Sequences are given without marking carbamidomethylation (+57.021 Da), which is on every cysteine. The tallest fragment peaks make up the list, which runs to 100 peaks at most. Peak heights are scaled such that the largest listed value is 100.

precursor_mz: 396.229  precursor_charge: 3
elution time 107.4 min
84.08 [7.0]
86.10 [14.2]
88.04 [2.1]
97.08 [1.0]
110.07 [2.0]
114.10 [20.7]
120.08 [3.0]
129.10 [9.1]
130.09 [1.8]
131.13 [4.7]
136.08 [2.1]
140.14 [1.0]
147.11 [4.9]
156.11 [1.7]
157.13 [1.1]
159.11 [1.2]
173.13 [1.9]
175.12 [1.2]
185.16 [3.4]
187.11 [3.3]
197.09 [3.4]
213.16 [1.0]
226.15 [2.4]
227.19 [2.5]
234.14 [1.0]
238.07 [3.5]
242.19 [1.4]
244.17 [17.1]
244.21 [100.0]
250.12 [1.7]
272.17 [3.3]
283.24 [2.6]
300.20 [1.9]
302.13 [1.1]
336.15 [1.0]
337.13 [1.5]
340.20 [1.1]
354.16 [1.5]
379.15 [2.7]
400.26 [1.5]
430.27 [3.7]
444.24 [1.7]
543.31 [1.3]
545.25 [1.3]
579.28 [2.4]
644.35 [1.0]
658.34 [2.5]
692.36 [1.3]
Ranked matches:
#1 LKSDVDVSVPK | confident, 99%
Modified residues: none; Elemental formula: C52H91N13O18; Theoretical neutral mass: 1185.6605 Da; Matched intensity: 28%; Cleavages seen: 7 of 10; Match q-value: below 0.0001
Ions assigned:
84.08 → immonium K-NH3
86.10 → immonium L/I
88.04 → immonium D
129.10 → y1-H2O
130.09 → y1-NH3
147.11 → y1
226.15 → y2-H2O
242.19 → b2
244.17 → y2
430.27 → y4
444.24 → b4
543.31 → b5
644.35 → y6
658.34 → b6

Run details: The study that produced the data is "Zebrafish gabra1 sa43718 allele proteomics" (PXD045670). The material is from Danio rerio. Sample conditions: material: whole brain homogenate. enzyme=trypsin. Instrument for these spectra: Q Exactive.